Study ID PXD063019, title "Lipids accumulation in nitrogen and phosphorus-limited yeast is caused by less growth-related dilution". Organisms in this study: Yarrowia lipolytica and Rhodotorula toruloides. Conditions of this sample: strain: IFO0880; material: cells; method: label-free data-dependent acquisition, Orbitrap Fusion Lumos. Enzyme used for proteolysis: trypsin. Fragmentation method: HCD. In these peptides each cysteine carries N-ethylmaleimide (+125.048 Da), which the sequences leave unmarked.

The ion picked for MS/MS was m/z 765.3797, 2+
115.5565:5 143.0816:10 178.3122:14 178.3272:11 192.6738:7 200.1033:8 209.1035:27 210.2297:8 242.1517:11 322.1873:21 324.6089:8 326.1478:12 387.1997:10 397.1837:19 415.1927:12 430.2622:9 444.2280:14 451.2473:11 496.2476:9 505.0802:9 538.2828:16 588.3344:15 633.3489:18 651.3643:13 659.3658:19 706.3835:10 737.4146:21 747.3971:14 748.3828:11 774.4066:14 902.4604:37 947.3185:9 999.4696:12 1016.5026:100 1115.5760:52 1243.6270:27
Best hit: AAGSGAVNGADAGTSPVK (prob. 0.99)
Modified residues: none
Formula: C62H104N20O25
Mass error: -2.2 ppm
Matched intensity: 59%
Bonds covered: 10 of 17
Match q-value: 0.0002
From protein: SAGA-associated factor 11 (FGENESH: predicted gene_8.407, A0A0K3CND7)
Location: 59-76
Explained peaks:
* 430.2622 = y4
* 588.3344 = y6
* 659.3658 = y7
* 774.4066 = y8
* 902.4604 = y10
* 1016.5026 = y11
* 1115.5760 = y12
* 1243.6270 = y14
* 143.0816 = b2
* 200.1033 = b3
* 415.1927 = b6
* 999.4696 = y11-NH3
* 326.1478 = b5-H2O
* 397.1837 = b6-H2O
* 496.2476 = b7-H2O
* 387.1997 = a6